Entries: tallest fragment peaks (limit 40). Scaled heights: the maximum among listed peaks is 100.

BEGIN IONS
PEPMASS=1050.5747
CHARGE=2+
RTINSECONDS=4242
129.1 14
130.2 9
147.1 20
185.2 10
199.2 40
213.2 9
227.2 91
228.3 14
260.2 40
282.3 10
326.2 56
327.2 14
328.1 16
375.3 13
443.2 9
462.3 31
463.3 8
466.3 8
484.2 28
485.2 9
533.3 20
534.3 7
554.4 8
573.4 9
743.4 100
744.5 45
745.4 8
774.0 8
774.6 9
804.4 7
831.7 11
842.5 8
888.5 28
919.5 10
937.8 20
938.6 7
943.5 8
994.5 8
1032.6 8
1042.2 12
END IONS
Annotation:
* 743.4 = y7
* 227.2 = b2
* 326.2 = b3
* 744.5 = y7+i
* 260.2 = y2
* 199.2 = a2
* 462.3 = y4
* 937.8 = y18²⁺
* 147.1 = y1
* 533.3 = y5
* 129.1 = y1-H2O
* 375.3 = y3
* 831.7 = y16²⁺
* 943.5 = y9
* 554.4 = b5
* 774.0 = y15²⁺
* 463.3 = y4+i
* 842.5 = y8
* 534.3 = y5+i
Putative IDs:
1) LIVIDSGSKDETVPLASDLK, 0.99
Modified residues: none | Chemical formula: C92H158N22O33 | Error: -0.6 ppm | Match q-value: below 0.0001 | Observed mass: 2099.135 Da

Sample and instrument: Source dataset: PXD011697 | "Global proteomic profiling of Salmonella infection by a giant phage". Sample organism: Salmonella phage SPN3US. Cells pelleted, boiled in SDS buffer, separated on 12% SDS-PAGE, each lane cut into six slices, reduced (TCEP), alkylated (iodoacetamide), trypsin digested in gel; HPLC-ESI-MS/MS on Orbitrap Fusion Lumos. The sample: material: cells; medium: M9CA medium with glucose. Proteins were cut into peptides with trypsin. Tandem mass spectra were obtained on Orbitrap Fusion Lumos. Fragment m/z values are accurate only to about 0.5.